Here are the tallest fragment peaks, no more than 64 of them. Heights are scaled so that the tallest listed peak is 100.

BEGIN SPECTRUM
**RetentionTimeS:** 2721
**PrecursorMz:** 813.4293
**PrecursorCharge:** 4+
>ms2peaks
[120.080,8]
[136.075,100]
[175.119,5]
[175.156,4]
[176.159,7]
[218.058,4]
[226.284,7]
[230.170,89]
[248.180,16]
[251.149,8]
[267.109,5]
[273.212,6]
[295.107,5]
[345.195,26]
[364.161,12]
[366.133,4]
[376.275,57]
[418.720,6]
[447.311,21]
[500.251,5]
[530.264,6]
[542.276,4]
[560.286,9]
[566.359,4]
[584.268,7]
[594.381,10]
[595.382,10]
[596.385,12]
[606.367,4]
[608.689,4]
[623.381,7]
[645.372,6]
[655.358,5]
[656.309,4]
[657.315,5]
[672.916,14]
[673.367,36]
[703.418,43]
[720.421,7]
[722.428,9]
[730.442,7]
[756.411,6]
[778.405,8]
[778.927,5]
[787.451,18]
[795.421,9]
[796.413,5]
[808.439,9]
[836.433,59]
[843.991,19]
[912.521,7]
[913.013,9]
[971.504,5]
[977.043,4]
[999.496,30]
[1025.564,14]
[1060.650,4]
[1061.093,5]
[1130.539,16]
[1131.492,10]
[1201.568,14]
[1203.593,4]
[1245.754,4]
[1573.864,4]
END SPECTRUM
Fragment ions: 136.075 (Y immonium) | 230.170 (tag ion) | 251.149 (internal-HL) | 267.109 (internal-EH) | 345.195 (b1) | 364.161 (internal-PEH) | 376.275 (y1) | 542.276 (b4-H2O) | 560.286 (b4) | 566.359 (y6²⁺) | 606.367 (y3) | 608.689 (y12³⁺) | 623.381 (y7²⁺) | 645.372 (a5) | 655.358 (b5-H2O) | 672.916 (y8²⁺) | 673.367 (b5) | 703.418 (y4) | 778.927 (y10-NH3²⁺) | 787.451 (y10²⁺) | 808.439 (a6) | 836.433 (b6) | 843.991 (y11²⁺) | 912.521 (y12²⁺) | 971.504 (a7) | 977.043 (y13²⁺) | 999.496 (b7) | 1025.564 (y14²⁺) | 1061.093 (y15²⁺) | 1130.539 (b8) | 1201.568 (b9) | 1245.754 (y7)
Possible identities:
  [TMT6plex]-N[Deamidated]GGTLYYMAPEHLNDVNAK[TMT6plex]PTEK[TMT6plex], probability 99%
PTMs: a TMT 6/10/11-plex tag on the N-terminus, deamidation on N1, a TMT 6/10/11-plex tag on K19 and a TMT 6/10/11-plex tag on K23; Molecular formula: C136[13C]12H231N32[15N]3O44S; Calculated monoisotopic mass: 3249.6948 Da; Matched intensity: 73%; Cleavages seen: 17 of 22; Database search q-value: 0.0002; Species: Homo sapiens; Measured neutral mass: 3249.688 Da

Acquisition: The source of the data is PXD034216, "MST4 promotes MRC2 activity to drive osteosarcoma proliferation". The sample was prepared from Homo sapiens. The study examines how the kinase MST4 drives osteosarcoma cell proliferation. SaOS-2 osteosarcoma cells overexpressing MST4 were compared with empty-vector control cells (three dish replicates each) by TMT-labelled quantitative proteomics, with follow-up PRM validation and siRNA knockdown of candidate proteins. Recorded for this sample: strain: SaOS-2; material: osteosarcoma cells; tmt mix: MST4 overexpression and empty vector control, three replicates each. The proteins were cleaved with trypsin. Acquisition details: instrument Orbitrap Fusion, fragmentation HCD.